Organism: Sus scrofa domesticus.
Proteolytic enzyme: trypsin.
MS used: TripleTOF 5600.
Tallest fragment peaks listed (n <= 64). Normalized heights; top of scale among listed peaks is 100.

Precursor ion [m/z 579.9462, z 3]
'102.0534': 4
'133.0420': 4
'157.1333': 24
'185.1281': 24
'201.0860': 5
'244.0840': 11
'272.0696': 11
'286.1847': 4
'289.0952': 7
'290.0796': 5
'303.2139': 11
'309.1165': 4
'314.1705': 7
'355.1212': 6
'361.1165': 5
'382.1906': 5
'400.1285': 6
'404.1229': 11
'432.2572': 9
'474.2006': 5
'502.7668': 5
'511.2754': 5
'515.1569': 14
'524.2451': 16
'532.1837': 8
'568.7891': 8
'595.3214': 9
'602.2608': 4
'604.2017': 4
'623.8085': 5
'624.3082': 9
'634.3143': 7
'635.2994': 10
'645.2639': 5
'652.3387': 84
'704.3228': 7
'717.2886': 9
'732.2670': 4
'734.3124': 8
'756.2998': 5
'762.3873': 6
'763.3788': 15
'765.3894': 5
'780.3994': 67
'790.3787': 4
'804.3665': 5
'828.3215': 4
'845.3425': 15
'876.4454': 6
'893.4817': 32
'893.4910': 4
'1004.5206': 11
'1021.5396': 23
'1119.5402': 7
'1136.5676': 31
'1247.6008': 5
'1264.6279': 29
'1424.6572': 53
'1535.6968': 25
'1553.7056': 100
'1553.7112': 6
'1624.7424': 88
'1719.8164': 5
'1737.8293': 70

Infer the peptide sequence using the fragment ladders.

With m/z 579.9462 and charge 3+, the precursor has a neutral mass of 1736.817 Da.

y ladder as read from the C-terminus, with water plus a proton (19.018) as the base:
y2 303.2139: +284.1961 = a gap that may be K + R (this step gives no order)
y3 432.2572: +129.0433 = E
y4 595.3214: +163.0642 = Y
y5 652.3387: +57.0173 = G
y6 780.3994: +128.0607 = Q
y7 893.4817: +113.0823 = L/I
y8 1021.5396: +128.0579 = Q
y9 1136.5676: +115.0280 = D
y10 1264.6279: +128.0603 = Q
y11 1424.6572: +160.0293 = C(+57.02)
y12 1553.7056: +129.0484 = E
y13 1624.7424: +71.0368 = A
Last y -> MH+ (whole peptide): 113.08 = L/I

b ions read from the N-terminal end; the starting point is a proton (1.007):
b2 185.1281: +184.1208 = a gap that may be A + L/I (this step gives no order)
b3 314.1705: +129.0424 = E
b4 474.2006: +160.0301 = C(+57.02)
b5 602.2608: +128.0602 = Q
b6 717.2886: +115.0278 = D
b7 845.3425: +128.0539 = Q

Sequence with mass gaps: LAEC(cam)QDQLQGYE(284.1961 Da). Leu and Ile weigh the same, so both are written L.

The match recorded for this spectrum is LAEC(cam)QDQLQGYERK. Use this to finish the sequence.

RK weighs 284.196, for the gap of 284.1961.
Its calculated mass is 1736.815 Da, and the precursor gives 1736.817.

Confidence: very high
Assignments: immonium E = 102.0534, immonium C(cam) = 133.0420, a2 = 157.1333, b2 = 185.1281, int(AE) = 201.0860, int(EC(cam)-H2O) = 272.0696, y2-NH3 = 286.1847, int(C(cam)Q) = 289.0952, int(EC(cam)) = 290.0796, y2 = 303.2139, b3 = 314.1705, int(AEC(cam)) = 361.1165, y6-NH3++ = 382.1906, int(C(cam)QD) = 404.1229, y3 = 432.2572, b4 = 474.2006, y8-NH3++ = 502.7668, y8++ = 511.2754, int(C(cam)QDQ) = 532.1837, y9++ = 568.7891, y4 = 595.3214, b5 = 602.2608, y10-H2O++ = 623.8085, y10-NH3++ = 624.3082, y5 = 652.3387, y11-NH3++ = 704.3228, b6 = 717.2886, y6-H2O = 762.3873, y6-NH3 = 763.3788, y6 = 780.3994, y13-NH3++ = 804.3665, b7-NH3 = 828.3215, b7 = 845.3425, y7 = 893.4817, y8-NH3 = 1004.5206, y8 = 1021.5396, y9-NH3 = 1119.5402, y9 = 1136.5676, y10-NH3 = 1247.6008, y10 = 1264.6279, y11 = 1424.6572, y12-H2O = 1535.6968, y12 = 1553.7056, y13 = 1624.7424, precursor = 1737.8293